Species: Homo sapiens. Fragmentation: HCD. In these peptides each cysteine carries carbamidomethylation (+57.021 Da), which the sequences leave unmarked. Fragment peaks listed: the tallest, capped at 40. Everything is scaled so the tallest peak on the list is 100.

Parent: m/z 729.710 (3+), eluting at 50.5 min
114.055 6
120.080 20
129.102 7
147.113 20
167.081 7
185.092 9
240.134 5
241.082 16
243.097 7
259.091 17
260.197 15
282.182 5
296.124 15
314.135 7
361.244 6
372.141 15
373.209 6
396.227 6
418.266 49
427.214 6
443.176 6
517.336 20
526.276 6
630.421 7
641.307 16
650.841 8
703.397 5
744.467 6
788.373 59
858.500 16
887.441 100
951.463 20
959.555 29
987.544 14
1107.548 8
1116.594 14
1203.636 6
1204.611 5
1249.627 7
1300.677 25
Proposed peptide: FAHAVDFVPSEENNLVGTLK
Assignment confidence: confident, 99%
PTMs: none
Calculated monoisotopic mass: 2186.1008 Da
Bonds covered: 16 of 19
From protein: Pre-rRNA-processing protein TSR1 homolog (TSR1, Q2NL82)
Residues: 254-273
Observed mass: 2186.108 Da
Identified fragments:
887.441,b8
788.373,b7
418.266,y4
1300.677,y12
147.113,y1
517.336,y5
120.080,F immonium
259.091,int(EE)
858.500,y8
641.307,b6
241.082,int(EE-H2O)
260.197,y2
296.124,int(PSE-H2O)
987.544,y9
1116.594,y10
185.092,int(PS)
650.841,y12^2
167.081,int(PS-H2O)
314.135,int(PSE)
630.421,y6
129.102,y1-H2O
526.276,b5
1203.636,y11
427.214,b4
744.467,y7
361.244,y3
443.176,int(PSEE)